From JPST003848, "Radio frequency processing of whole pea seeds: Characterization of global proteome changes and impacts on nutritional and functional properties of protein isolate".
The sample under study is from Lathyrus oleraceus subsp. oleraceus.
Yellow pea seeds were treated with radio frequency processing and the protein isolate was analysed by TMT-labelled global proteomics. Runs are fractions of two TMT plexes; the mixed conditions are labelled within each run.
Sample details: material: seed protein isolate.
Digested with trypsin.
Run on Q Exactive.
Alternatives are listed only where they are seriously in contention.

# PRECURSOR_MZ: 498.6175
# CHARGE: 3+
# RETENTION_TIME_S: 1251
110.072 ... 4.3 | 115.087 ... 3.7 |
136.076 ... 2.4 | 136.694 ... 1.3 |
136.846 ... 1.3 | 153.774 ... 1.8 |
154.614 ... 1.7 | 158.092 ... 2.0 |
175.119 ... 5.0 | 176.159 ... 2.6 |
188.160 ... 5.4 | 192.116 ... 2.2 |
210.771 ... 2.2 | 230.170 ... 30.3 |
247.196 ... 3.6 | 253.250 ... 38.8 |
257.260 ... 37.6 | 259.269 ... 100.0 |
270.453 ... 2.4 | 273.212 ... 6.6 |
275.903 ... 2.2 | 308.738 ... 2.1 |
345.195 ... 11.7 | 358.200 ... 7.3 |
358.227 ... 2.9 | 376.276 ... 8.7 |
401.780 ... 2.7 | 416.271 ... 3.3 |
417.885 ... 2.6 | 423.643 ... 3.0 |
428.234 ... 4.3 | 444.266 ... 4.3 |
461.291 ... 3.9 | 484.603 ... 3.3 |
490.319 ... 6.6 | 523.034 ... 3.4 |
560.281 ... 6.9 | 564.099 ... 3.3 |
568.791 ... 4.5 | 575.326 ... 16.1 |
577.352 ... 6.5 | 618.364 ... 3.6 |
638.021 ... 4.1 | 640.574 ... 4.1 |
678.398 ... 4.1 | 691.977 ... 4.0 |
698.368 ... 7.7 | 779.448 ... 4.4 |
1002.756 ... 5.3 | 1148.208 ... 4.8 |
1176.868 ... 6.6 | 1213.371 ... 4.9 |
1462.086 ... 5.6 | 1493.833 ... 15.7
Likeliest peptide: [+229.1629]-DVRDTTSNK[+229.1629] 0.99
PTMs: a TMT 6/10/11-plex tag on the N-terminus and a TMT 6/10/11-plex tag on K9 | Elemental formula: C56[13C]8H110N16[15N]2O22 | Theoretical neutral mass: 1492.8251 Da | Explained intensity: 29% | Bond coverage: 7 of 8 | Species: Pisum sativum | Order not fixed by the main ion series: R3-D4
What each peak is:
230.170: whole tag
575.326: y8++
1493.833: precursor+
345.195: b1+
376.276: y1+
698.368: b4-NH3+
358.200: b4++
490.319: y2+
577.352: y3+
779.448: y5+
444.266: b2+
678.398: y4+
416.271: a2+